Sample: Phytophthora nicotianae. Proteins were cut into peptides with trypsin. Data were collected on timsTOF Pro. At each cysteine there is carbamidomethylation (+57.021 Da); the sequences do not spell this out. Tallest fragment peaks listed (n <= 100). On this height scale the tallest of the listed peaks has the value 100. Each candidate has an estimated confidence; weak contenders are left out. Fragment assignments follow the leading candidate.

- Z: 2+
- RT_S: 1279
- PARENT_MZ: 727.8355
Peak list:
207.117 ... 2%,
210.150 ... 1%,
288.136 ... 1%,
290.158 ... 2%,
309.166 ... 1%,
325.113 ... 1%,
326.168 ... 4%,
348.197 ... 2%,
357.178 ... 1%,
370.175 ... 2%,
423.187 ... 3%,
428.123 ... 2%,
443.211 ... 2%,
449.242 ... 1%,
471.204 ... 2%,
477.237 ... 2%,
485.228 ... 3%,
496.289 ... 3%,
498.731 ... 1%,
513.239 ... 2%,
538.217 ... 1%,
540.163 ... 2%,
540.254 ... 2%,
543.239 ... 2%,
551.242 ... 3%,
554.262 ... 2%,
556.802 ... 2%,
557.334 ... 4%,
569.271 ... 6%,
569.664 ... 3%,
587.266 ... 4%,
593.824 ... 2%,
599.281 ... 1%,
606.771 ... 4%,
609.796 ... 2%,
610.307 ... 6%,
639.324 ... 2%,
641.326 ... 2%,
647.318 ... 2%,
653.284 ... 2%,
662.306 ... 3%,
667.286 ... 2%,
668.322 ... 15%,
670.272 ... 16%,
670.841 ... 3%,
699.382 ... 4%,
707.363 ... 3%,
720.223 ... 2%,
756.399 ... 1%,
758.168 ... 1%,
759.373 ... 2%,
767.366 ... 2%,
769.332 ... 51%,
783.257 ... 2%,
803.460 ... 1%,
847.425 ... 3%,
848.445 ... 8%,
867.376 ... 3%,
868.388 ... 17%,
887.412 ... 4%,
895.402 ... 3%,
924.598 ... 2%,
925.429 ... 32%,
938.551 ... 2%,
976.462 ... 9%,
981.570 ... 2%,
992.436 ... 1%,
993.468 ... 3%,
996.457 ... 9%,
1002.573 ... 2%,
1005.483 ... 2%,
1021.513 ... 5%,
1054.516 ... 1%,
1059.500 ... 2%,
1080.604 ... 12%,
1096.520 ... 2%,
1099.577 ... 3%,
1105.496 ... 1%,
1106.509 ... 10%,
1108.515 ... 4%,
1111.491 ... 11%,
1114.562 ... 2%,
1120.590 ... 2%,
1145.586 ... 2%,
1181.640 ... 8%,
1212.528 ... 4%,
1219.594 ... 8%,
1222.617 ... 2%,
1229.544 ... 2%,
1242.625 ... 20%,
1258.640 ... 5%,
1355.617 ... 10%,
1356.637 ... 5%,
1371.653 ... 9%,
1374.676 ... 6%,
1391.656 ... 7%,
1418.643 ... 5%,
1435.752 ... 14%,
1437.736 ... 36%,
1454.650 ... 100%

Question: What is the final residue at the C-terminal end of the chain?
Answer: Arginine, i.e. R.

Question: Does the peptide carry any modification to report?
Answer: No, there is none to report.

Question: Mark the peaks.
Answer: y5 670.272, y6 769.332, y7 868.388, y8 925.429, y9 996.457, y9 2+ 498.731, y10 1111.491, y11 1212.528, y11 2+ 606.771, b6 587.266, b10 1108.515, b3-H2O 326.168, b7-H2O 668.322

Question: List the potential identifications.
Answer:
* ELTDAGVVCYGDR (0.99)

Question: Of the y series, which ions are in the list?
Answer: y5, y6, y7, y8, y9, y10 and y11.

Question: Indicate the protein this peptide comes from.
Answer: TIR domain-containing protein (L917_00184, W2M1M0), residues 1040 to 1052 (other genes whose proteins hold it: 3).

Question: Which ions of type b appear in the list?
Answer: b6 and b10.